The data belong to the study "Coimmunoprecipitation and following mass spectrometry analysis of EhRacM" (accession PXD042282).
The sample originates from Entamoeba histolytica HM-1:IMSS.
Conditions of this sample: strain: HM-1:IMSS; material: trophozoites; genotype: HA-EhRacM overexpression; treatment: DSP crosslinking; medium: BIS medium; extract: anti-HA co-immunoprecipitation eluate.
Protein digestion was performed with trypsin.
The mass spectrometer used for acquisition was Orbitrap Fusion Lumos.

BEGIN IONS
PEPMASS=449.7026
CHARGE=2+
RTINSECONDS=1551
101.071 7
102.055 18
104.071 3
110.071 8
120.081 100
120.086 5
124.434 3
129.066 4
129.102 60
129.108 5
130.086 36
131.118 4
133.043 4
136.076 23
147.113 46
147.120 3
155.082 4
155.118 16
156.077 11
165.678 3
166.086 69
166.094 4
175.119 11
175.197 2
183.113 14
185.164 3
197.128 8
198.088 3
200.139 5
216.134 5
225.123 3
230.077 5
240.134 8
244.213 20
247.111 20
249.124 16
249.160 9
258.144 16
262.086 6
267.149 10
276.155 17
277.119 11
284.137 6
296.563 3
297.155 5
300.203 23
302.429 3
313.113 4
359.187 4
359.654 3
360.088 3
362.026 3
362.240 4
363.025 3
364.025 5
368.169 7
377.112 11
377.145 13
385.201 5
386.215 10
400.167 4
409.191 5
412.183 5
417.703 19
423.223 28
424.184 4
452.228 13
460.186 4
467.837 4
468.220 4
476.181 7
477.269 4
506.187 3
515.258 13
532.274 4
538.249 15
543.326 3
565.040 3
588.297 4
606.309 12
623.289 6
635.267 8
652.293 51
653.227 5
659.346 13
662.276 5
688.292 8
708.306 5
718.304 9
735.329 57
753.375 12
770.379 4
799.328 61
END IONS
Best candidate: VM(ox)NDFEK (99%)
PTMs: oxidation on M2 | Elemental formula: C38H59N9O14S | Monoisotopic mass: 897.3902 Da | Explained intensity: 55% | Cleavages seen: 6 of 6 | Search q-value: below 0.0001 | Source protein: SNF7 family protein (EHI_194400, C4LZV3) | Residues: 124-130 | Neutral mass: 897.391 Da
Fragment assignments:
102.055	E immonium
120.081	F immonium
129.102	y1-18
130.086	y1-17
147.113	y1
183.113	b2-64
247.111	b2
258.144	y2-18
276.155	y2
297.155	b3-64
368.169	y6-64^2+
377.112	internal M(ox)ND
377.145	internal NDF
400.167	y6^2+
412.183	b4-64
417.703	parent-64^2+
423.223	y3
476.181	b4
506.187	internal NDFE
538.249	y4
635.267	y5-17
652.293	y5
688.292	b6-64
735.329	y6-64
799.328	y6